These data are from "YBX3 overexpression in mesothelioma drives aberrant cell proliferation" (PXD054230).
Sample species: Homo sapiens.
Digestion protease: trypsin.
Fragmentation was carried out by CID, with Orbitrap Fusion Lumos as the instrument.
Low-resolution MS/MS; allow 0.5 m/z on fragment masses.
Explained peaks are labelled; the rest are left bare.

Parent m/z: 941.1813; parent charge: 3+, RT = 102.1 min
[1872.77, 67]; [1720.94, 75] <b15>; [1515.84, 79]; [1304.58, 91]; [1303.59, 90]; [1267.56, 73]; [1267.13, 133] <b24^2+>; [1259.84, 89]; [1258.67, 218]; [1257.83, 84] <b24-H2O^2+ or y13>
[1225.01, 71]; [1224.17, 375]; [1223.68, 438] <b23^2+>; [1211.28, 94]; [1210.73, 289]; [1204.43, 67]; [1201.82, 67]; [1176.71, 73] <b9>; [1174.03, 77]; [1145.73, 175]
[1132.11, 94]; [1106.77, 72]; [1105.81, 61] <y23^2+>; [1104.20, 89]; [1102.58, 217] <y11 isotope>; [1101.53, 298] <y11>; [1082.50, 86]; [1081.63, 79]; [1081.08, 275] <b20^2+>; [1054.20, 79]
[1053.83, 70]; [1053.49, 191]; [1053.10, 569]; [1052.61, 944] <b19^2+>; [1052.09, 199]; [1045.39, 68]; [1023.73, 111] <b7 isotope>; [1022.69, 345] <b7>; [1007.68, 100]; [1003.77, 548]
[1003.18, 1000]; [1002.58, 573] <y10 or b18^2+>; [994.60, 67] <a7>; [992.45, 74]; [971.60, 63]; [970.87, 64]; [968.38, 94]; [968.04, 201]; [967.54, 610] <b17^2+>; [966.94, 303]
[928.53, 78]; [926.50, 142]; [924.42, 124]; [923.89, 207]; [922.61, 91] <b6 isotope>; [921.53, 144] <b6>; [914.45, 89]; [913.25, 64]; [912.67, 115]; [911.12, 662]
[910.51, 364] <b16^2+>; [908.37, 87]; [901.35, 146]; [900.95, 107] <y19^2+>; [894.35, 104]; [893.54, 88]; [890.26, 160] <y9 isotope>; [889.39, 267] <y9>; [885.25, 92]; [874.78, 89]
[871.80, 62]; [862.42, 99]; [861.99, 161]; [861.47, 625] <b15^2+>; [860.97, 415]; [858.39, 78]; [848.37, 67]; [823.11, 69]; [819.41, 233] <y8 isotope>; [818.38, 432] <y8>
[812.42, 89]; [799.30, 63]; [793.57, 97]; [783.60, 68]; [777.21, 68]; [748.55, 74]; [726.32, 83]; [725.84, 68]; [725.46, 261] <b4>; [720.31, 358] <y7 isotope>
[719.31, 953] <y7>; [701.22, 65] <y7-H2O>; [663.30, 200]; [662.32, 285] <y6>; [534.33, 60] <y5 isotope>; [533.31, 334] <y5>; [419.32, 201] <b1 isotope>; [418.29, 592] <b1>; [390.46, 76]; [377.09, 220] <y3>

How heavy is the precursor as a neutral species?
Taking the proton mass 1.00728 off the m/z and then multiplying by 3 gives 2820.522 Da.

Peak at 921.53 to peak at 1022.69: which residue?
The distance between the peaks is 101.16, which fits the residue mass of threonine (T), 101.05.

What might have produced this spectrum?
(+304.21)-LPPLPVTPGMEGAGVVIAVGEGVSDR
Probability correct: 99%
Not ruled out: none close

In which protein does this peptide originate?
Synaptic vesicle membrane protein VAT-1 homolog (VAT1, Q99536), residues 103 to 128.

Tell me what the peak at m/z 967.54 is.
That's b17^2+ at m/z 967.54, in other words the first 17 residues (LPPLPVTPGMEGAGVVI), charge 2+.